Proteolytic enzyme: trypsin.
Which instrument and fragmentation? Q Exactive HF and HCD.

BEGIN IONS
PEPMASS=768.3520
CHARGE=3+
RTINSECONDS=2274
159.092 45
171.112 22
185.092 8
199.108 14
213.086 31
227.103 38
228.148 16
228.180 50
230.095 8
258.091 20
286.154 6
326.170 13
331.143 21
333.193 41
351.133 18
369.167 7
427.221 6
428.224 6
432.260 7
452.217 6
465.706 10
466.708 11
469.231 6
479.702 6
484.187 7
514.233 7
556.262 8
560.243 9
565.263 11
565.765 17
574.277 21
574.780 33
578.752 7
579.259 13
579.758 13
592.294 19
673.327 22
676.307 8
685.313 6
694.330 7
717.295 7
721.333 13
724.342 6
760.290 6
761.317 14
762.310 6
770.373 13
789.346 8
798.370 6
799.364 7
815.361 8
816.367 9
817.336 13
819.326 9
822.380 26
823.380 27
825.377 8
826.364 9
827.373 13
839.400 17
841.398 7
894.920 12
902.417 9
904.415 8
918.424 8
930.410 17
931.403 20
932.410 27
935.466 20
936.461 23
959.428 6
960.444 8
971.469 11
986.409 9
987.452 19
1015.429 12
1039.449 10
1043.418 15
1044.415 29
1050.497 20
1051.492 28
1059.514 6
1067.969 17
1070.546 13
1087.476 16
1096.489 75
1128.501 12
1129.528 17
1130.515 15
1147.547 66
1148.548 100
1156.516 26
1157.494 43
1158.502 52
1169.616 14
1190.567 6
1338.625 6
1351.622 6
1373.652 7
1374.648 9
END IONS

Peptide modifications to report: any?
Yes, list carbamidomethylation on C3, carbamidomethylation on C7 and carbamidomethylation on C15.

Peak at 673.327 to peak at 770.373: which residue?
Spacing 97.046 -> proline (P), residue mass 97.053.

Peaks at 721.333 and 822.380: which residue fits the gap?
A gap of 101.047 fits threonine (T), residue mass 101.048.

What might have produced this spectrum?
IGC[Carbamidomethyl]WRPC[Carbamidomethyl]PEPDLTEC[Carbamidomethyl]VWK
ID confidence: 99%

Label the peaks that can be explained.
- imm. W, 159.092
- b2, 171.112
- internal PDL, 326.170
- b3, 331.143
- y2, 333.193
- internal PDLT, 427.221
- y3, 432.260
- b7²⁺, 465.706
- internal PC[Carbamidomethyl]PE, 484.187
- b8²⁺, 514.233
- internal PDLTE, 556.262
- internal GC[Carbamidomethyl]WR, 560.243
- y9-H2O²⁺, 565.263
- y9-NH3²⁺, 565.765
- y9²⁺, 574.277
- b9²⁺, 578.752
- y4, 592.294
- b5, 673.327
- y5, 721.333
- b6, 770.373
- y6, 822.380
- y6 13C, 823.380
- a7, 902.417
- y7-NH3, 918.424
- b7, 930.410
- y7, 935.466
- y8, 1050.497
- y9-H2O, 1129.528
- y9-NH3, 1130.515
- y9, 1147.547
- b9, 1156.516
- y11, 1373.652
- y11 13C, 1374.648